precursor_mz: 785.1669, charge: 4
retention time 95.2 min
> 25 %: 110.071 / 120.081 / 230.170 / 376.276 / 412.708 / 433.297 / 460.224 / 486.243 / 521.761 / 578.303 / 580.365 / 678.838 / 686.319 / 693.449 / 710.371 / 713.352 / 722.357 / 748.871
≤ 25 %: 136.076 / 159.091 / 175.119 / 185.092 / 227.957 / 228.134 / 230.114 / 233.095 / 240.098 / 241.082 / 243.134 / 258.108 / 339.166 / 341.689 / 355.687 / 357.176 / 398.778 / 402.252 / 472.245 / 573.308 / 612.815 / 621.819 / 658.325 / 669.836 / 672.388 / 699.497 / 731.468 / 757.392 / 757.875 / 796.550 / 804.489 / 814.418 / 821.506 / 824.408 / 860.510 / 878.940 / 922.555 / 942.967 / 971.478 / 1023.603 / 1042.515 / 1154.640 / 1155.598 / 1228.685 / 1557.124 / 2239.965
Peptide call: [TMT6plex]-DDLHNFAISNSAIEQVMTTQLFGK[TMT6plex]
Estimated confidence: very strong
Runners-up: none in contention
Formula: C133[13C]8H223N33[15N]2O43S; Intensity explained: 83%; Taxon: Drosophila melanogaster
Annotation: y1 376.276; y2 433.297; y3 580.365; y4 693.449; y5 821.506; y6 922.555; y7 1023.603; y8 1154.640; b2 460.224; b3 573.308; b4 710.371; b4^2+ 355.687; b5 824.408; b5^2+ 412.708; b6 971.478; b6^2+ 486.243; b7 1042.515; b7^2+ 521.761; b8 1155.598; b8^2+ 578.303; b9^2+ 621.819; b10^2+ 678.838; b11^2+ 722.357; b12^2+ 757.875; b13^2+ 814.418; b14^2+ 878.940; b15^2+ 942.967; y5-17 804.489; b9-18^2+ 612.815; b10-18^2+ 669.836; b11-18^2+ 713.352; b12-18^2+ 748.871; internal QV 228.134; internal TQ 230.114; internal MT 233.095; internal EQ-18 240.098; internal IE 243.134; internal EQ 258.108; internal EQV-18 339.166; internal EQV 357.176; imm(H) 110.071; imm(F) 120.081; tag ion 230.170

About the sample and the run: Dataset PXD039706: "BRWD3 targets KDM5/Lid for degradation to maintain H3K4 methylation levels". Organism of origin: Drosophila melanogaster. Recorded for this sample: material: embryos; time: 18-24 h after egg laying; extract: anti-HA immunoprecipitation; mixed conditions: BRWD3-HA IP and Oregon-R control IP, 3 replicates each. Proteins were proteolysed with trypsin. Instrument: Orbitrap Fusion, HCD.